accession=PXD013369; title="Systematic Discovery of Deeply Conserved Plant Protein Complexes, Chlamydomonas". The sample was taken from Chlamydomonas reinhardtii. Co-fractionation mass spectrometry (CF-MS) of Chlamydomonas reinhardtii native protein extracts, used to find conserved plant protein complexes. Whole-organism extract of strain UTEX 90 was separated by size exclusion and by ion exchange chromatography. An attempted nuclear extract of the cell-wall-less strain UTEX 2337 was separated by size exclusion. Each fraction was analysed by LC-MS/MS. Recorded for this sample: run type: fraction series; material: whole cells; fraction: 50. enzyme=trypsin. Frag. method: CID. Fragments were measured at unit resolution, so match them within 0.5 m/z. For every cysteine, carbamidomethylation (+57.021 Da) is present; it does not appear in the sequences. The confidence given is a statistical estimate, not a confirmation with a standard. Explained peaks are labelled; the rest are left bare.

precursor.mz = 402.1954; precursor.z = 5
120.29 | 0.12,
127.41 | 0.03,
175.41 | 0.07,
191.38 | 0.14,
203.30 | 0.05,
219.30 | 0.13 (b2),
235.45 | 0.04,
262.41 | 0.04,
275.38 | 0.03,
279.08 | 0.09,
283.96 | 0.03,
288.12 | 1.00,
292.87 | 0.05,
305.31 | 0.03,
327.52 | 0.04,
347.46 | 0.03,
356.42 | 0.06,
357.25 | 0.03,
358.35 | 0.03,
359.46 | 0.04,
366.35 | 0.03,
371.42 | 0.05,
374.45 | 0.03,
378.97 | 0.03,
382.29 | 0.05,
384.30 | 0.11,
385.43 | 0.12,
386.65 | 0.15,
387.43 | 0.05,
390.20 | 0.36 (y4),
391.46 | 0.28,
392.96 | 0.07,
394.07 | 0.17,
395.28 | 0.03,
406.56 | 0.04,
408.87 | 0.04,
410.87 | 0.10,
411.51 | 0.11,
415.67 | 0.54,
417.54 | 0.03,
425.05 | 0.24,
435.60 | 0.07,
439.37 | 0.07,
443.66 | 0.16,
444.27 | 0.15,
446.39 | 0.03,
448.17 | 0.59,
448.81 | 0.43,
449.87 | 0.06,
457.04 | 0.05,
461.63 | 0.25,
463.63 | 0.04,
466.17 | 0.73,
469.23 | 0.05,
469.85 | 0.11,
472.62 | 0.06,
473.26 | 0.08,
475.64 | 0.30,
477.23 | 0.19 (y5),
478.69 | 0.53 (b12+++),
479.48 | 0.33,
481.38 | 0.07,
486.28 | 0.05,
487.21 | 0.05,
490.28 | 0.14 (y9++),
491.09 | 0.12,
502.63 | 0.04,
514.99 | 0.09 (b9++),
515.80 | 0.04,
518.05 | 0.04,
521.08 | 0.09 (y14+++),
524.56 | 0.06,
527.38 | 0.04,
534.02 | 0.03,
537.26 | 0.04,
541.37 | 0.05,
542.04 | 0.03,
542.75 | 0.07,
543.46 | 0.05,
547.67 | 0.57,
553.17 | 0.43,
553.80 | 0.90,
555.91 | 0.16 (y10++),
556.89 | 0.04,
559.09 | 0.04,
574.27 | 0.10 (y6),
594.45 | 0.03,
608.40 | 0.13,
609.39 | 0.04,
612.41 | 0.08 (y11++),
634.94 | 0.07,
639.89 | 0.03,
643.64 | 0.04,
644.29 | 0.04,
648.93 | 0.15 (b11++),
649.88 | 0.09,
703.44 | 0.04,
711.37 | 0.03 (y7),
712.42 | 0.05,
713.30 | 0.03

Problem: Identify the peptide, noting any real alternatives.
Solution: {"FAMPHSILMMHHPSGASR": "near certain, 99%"}